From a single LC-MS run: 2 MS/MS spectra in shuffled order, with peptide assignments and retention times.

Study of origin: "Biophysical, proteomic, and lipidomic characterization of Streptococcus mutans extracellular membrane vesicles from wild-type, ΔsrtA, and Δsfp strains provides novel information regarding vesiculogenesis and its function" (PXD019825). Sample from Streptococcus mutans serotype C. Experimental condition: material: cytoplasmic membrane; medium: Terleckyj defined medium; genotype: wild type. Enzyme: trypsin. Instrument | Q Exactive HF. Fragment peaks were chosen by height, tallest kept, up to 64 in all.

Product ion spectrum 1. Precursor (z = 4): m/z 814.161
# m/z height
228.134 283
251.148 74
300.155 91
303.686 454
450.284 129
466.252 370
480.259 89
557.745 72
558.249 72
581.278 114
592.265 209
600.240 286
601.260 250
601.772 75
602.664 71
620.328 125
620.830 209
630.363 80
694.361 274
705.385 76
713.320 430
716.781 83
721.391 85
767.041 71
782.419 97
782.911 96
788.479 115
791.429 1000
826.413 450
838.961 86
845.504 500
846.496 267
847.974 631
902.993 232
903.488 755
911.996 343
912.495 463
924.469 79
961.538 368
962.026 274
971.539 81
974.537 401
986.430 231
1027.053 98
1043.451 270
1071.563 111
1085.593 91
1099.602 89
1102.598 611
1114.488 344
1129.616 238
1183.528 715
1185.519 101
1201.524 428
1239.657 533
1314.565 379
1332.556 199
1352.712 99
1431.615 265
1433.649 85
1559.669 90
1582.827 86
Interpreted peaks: 791.429 y14++, 903.488 y16-NH3++, 1183.528 b11-H2O+, 847.974 y15++, 1102.598 y9+, 1239.657 y10+, 845.504 y7+, 912.495 y16++ isotope, 826.413 b7+, 713.320 b6+, 1201.524 b11+, 974.537 y8+, 1314.565 b12-H2O+, 961.538 y17++, 1114.488 b10+, 911.996 y16++, 600.240 b5+, 228.134 int(VQ), 1043.451 b9+, 1431.615 b13+, 601.260 b11++, 902.993 y16-H2O++, 986.430 b8+, 592.265 b11-H2O++, 1332.556 b12+, 450.284 y3+, 620.328 y10++, 788.479 y6+, 1027.053 y18++, 782.419 y14-H2O++, 782.911 y14-NH3++, 1085.593 y9-NH3+, 1559.669 b14+, 838.961 y15-H2O++, 251.148 int(HI), 558.249 b10++ isotope, 557.745 b10++
Top hit: DAFEHILC(+57.02)GASMVQIGTALHQEGPQIFKR (firm)
Elution time: 103.2 minutes

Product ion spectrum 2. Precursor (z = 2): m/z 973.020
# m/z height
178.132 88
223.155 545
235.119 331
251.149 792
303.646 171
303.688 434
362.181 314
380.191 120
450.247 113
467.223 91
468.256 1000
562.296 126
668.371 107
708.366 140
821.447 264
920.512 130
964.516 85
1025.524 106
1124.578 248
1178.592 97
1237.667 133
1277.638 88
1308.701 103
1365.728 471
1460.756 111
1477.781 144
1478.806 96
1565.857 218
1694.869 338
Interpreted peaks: 468.256 y4+, 251.149 b2+, 223.155 a2+, 1365.728 y13+, 1694.869 y16+, 235.119 int(PH), 362.181 b3-H2O+, 821.447 b8+, 1124.578 y10+, 1565.857 y15+, 1477.781 b14+, 708.366 b7+, 1237.667 y11+, 920.512 b9+, 562.296 b5-H2O+, 380.191 b3+, 450.247 y4-H2O+, 668.371 y6+, 1025.524 y9+, 1308.701 y12+, 1178.592 b11+, 1478.806 y14+, 467.223 b4+, 964.516 prec-NH3++
Top hit: HLESLGAIVEEVSLPHSK (firm)
Elution time: 78.7 minutes